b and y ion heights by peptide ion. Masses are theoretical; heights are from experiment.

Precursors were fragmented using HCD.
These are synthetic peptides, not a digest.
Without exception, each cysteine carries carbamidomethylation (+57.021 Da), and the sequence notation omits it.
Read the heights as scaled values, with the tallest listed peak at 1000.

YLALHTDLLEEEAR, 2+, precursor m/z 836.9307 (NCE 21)
Ion at 175.119, int. 71 <y(1)>
Ion at 246.156, int. 210 <y(2)>
Ion at 277.155, int. 213 <b(2)>
Ion at 348.192, int. 592 <b(3)>
Ion at 375.199, int. 85 <y(3)>
Ion at 461.276, int. 177 <b(4)>
Ion at 504.241, int. 143 <y(4)>
Ion at 598.335, int. 556 <b(5)>
Ion at 606.796, int. 775 <y(10)++>
Ion at 633.284, int. 180 <y(5)>
Ion at 663.338, int. 475 <y(11)++>
Ion at 698.857, int. 1000 <y(12)++>
Ion at 746.368, int. 177 <y(6)>
Ion at 755.399, int. 141 <y(13)++>
Ion at 814.409, int. 201 <b(7)>
Ion at 859.452, int. 188 <y(7)>
Ion at 927.493, int. 111 <b(8)>
Ion at 974.479, int. 312 <y(8)>
Ion at 1040.578, int. 119 <b(9)>
Ion at 1075.527, int. 748 <y(9)>
Ion at 1169.620, int. 105 <b(10)>
Ion at 1212.585, int. 798 <y(10)>
Ion at 1298.663, int. 57 <b(11)>
Ion at 1325.670, int. 116 <y(11)>
Ion at 1396.707, int. 102 <y(12)>
Ion at 1427.705, int. 137 <b(12)>
Ion at 1498.742, int. 34 <b(13)>

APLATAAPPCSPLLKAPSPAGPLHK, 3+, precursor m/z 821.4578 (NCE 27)
Ion at 147.113, int. 2 <y(1)>
Ion at 169.097, int. 84 <b(2)>
Ion at 282.181, int. 154 <b(3)>
Ion at 284.172, int. 16 <y(2)>
Ion at 353.218, int. 132 <b(4)>
Ion at 360.214, int. 3 <y(7)++>
Ion at 452.256, int. 5 <y(9)++>
Ion at 454.266, int. 88 <b(5)>
Ion at 487.775, int. 7 <y(10)++>
Ion at 494.309, int. 10 <y(4)>
Ion at 525.303, int. 142 <b(6)>
Ion at 551.330, int. 24 <y(5)>
Ion at 551.822, int. 16 <y(11)++>
Ion at 596.340, int. 202 <b(7)>
Ion at 608.364, int. 10 <y(12)++>
Ion at 693.393, int. 7 <b(8)>
Ion at 713.432, int. 19 <y(14)++>
Ion at 719.420, int. 30 <y(7)>
Ion at 744.916, int. 5 <b(15)++>
Ion at 756.948, int. 7 <y(15)++>
Ion at 780.434, int. 35 <b(16)++>
Ion at 806.452, int. 6 <y(8)>
Ion at 836.964, int. 11 <y(16)++>
Ion at 872.477, int. 3 <b(18)++>
Ion at 885.490, int. 50 <y(17)++>
Ion at 903.505, int. 144 <y(9)>
Ion at 934.017, int. 1000 <y(18)++>
Ion at 950.476, int. 5 <b(10)>
Ion at 956.522, int. 4 <b(20)++>
Ion at 969.535, int. 269 <y(19)++>
Ion at 974.542, int. 67 <y(10)>
Ion at 1005.054, int. 165 <y(20)++>
Ion at 1037.508, int. 13 <b(11)>
Ion at 1055.578, int. 212 <y(21)++>
Ion at 1090.101, int. 3 <b(23)++>
Ion at 1091.096, int. 112 <y(22)++>
Ion at 1102.637, int. 31 <y(11)>
Ion at 1147.638, int. 44 <y(23)++>
Ion at 1215.721, int. 7 <y(12)>
Ion at 1247.645, int. 9 <b(13)>
Ion at 1360.729, int. 9 <b(14)>
Ion at 1425.858, int. 15 <y(14)>
Ion at 1512.890, int. 3 <y(15)>
Ion at 1672.920, int. 2 <y(16)>
Ion at 1769.973, int. 4 <y(17)>
Ion at 1867.026, int. 3 <y(18)>

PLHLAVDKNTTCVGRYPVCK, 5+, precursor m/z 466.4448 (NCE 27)
Ion at 136.075, int. 101 <Imm-Y>
Ion at 147.113, int. 170 <y(1)>
Ion at 174.605, int. 36 <b(3)++>
Ion at 211.144, int. 53 <b(2)>
Ion at 231.147, int. 208 <b(4)++>
Ion at 266.666, int. 341 <b(5)++>
Ion at 307.143, int. 252 <y(2)>
Ion at 316.200, int. 28 <b(6)++>
Ion at 348.203, int. 860 <b(3)>
Ion at 363.873, int. 84 <b(10)+++>
Ion at 373.713, int. 51 <b(7)++>
Ion at 380.188, int. 60 <y(9)+++>
Ion at 397.556, int. 65 <b(11)+++>
Ion at 406.212, int. 41 <y(3)>
Ion at 437.761, int. 78 <b(8)++>
Ion at 440.229, int. 384 <y(7)++>
Ion at 447.553, int. 34 <y(11)+++>
Ion at 461.287, int. 246 <b(4)>
Ion at 489.763, int. 420 <y(8)++>
Ion at 494.782, int. 47 <b(9)++>
Ion at 503.265, int. 97 <y(4)>
Ion at 528.266, int. 212 <y(13)+++>
Ion at 532.324, int. 230 <b(5)>
Ion at 545.306, int. 62 <b(10)++>
Ion at 566.608, int. 429 <y(14)+++>
Ion at 569.778, int. 1000 <y(9)++>
Ion at 599.631, int. 730 <y(15)+++>
Ion at 609.317, int. 132 <b(16)+++>
Ion at 620.302, int. 318 <y(10)++>
Ion at 623.310, int. 549 <y(16)+++>
Ion at 631.393, int. 47 <b(6)>
Ion at 641.668, int. 36 <b(17)+++>
Ion at 661.005, int. 122 <y(17)+++>
Ion at 670.826, int. 279 <y(11)++>
Ion at 675.845, int. 40 <b(12)++>
Ion at 727.848, int. 228 <y(12)++>
Ion at 746.420, int. 51 <b(7)>
Ion at 791.895, int. 79 <y(13)++>
Ion at 849.409, int. 116 <y(14)++>
Ion at 879.451, int. 79 <y(7)>

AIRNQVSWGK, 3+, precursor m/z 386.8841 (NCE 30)
Ion at 147.113, int. 255 <y(1)>
Ion at 185.128, int. 109 <b(2)>
Ion at 204.134, int. 842 <y(2)>
Ion at 228.140, int. 26 <b(4)++>
Ion at 292.169, int. 105 <b(5)++>
Ion at 341.230, int. 79 <b(3)>
Ion at 390.214, int. 316 <y(3)>
Ion at 455.272, int. 263 <b(4)>
Ion at 477.246, int. 1000 <y(4)>
Ion at 487.762, int. 321 <y(8)++>
Ion at 544.304, int. 171 <y(9)++>
Ion at 576.314, int. 99 <y(5)>
Ion at 583.331, int. 668 <b(5)>

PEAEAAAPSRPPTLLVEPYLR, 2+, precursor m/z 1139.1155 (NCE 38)
Ion at 175.119, int. 477 <y(1)>
Ion at 227.103, int. 362 <b(2)>
Ion at 288.203, int. 43 <y(2)>
Ion at 298.140, int. 407 <b(3)>
Ion at 427.182, int. 287 <b(4)>
Ion at 451.266, int. 16 <y(3)>
Ion at 498.219, int. 192 <b(5)>
Ion at 548.319, int. 1000 <y(4)>
Ion at 569.257, int. 219 <b(6)>
Ion at 640.294, int. 117 <b(7)>
Ion at 649.379, int. 57 <y(11)++>
Ion at 677.362, int. 51 <y(5)>
Ion at 694.862, int. 20 <b(14)++>
Ion at 727.430, int. 32 <y(12)++>
Ion at 776.430, int. 46 <y(6)>
Ion at 819.472, int. 66 <y(14)++>
Ion at 854.991, int. 48 <y(15)++>
Ion at 865.460, int. 18 <b(17)++>
Ion at 889.514, int. 56 <y(7)>
Ion at 890.509, int. 41 <y(16)++>
Ion at 926.028, int. 128 <y(17)++>
Ion at 980.480, int. 164 <b(10)>
Ion at 1002.598, int. 38 <y(8)>
Ion at 1026.068, int. 149 <y(19)++>
Ion at 1200.699, int. 48 <y(10)>
Ion at 1297.751, int. 343 <y(11)>
Ion at 1501.801, int. 19 <b(15)>
Ion at 1600.869, int. 25 <b(16)>
Ion at 1729.912, int. 123 <b(17)>

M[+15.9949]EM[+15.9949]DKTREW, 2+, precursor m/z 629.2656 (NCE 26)
Ion at 277.085, int. 255 <b(2)>
Ion at 424.121, int. 175 <b(3)>
Ion at 462.699, int. 180 <b(7)++>
Ion at 491.227, int. 621 <y(7)++>
Ion at 527.221, int. 1000 <b(8)++>
Ion at 539.148, int. 442 <b(4)>
Ion at 555.748, int. 202 <y(8)++>
Ion at 591.289, int. 549 <y(4)>
Ion at 719.383, int. 615 <y(5)>
Ion at 834.410, int. 312 <y(6)>
Ion at 981.446, int. 286 <y(7)>

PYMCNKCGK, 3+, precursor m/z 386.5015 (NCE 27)
Ion at 147.113, int. 283 <y(1)>
Ion at 204.134, int. 215 <y(2)>
Ion at 261.123, int. 187 <b(2)>
Ion at 364.165, int. 89 <y(3)>
Ion at 392.164, int. 209 <b(3)>
Ion at 449.191, int. 537 <y(7)++>
Ion at 530.722, int. 1000 <y(8)++>
Ion at 897.374, int. 69 <y(7)>

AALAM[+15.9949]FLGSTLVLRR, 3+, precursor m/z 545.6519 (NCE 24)
Ion at 143.081, int. 105 <b(2)>
Ion at 175.119, int. 6 <y(1)>
Ion at 256.166, int. 174 <b(3)>
Ion at 327.203, int. 68 <b(4)>
Ion at 422.772, int. 7 <y(7)++>
Ion at 451.283, int. 91 <y(8)++>
Ion at 474.238, int. 24 <b(5)>
Ion at 507.825, int. 85 <y(9)++>
Ion at 581.359, int. 229 <y(10)++>
Ion at 621.307, int. 13 <b(6)>
Ion at 654.876, int. 554 <y(11)++>
Ion at 690.395, int. 1000 <y(12)++>
Ion at 734.391, int. 8 <b(7)>
Ion at 746.937, int. 493 <y(13)++>
Ion at 782.456, int. 29 <y(14)++>

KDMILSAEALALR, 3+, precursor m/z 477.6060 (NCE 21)
Ion at 175.119, int. 124 <y(1)>
Ion at 236.666, int. 109 <y(4)++>
Ion at 244.129, int. 32 <b(2)>
Ion at 272.184, int. 109 <y(5)++>
Ion at 288.203, int. 287 <y(2)>
Ion at 301.173, int. 37 <b(5)++>
Ion at 336.706, int. 51 <y(6)++>
Ion at 344.689, int. 96 <b(6)++>
Ion at 359.240, int. 1000 <y(3)>
Ion at 372.224, int. 54 <y(7)++>
Ion at 375.170, int. 50 <b(3)>
Ion at 415.740, int. 68 <y(8)++>
Ion at 444.728, int. 186 <b(8)++>
Ion at 472.324, int. 884 <y(4)>
Ion at 480.247, int. 123 <b(9)++>
Ion at 488.254, int. 291 <b(4)>
Ion at 543.361, int. 908 <y(5)>
Ion at 601.338, int. 399 <b(5)>
Ion at 672.404, int. 546 <y(6)>
Ion at 688.370, int. 333 <b(6)>
Ion at 743.441, int. 125 <y(7)>
Ion at 759.407, int. 453 <b(7)>
Ion at 830.473, int. 156 <y(8)>
Ion at 888.450, int. 455 <b(8)>
Ion at 959.487, int. 383 <b(9)>